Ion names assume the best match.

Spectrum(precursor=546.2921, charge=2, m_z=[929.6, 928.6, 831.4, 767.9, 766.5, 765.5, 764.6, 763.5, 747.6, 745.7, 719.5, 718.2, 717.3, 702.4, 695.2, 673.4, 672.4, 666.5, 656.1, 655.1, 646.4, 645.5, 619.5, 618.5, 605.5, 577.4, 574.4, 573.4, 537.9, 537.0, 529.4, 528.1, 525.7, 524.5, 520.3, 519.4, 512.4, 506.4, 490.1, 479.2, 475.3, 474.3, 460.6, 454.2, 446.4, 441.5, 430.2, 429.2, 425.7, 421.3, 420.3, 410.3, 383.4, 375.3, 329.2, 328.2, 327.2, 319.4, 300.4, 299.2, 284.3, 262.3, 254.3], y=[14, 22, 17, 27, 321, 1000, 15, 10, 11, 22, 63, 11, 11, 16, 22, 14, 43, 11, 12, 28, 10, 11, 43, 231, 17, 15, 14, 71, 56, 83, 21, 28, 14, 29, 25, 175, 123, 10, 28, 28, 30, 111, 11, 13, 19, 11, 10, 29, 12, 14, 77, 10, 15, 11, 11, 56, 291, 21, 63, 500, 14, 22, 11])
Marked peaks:
299.2 → a2
319.4 → y3
327.2 → b2
420.3 → y4
421.3 → y4 iso1
474.3 → b3
475.3 → b3 iso1
519.4 → y5
520.3 → y5 iso1
573.4 → b4
574.4 → b4 iso1
618.5 → y6
619.5 → y6 iso1
672.4 → b5
673.4 → b5 iso1
765.5 → y7
766.5 → y7 iso1
928.6 → y8
929.6 → y8 iso1
Assignment: YYFVVTATK (confident)
Mods: none; Intensity explained: 74%; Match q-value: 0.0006; Observed mass: 1090.570 Da; Stretches of unproven order: A7-K9

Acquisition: Organisms in this study: Bathymodiolus thermophilus and Bathymodiolus azoricus. Recorded for this sample: material: gill tissue. The proteins were cleaved with trypsin. The fragment scans are low resolution (about ±0.5 m/z).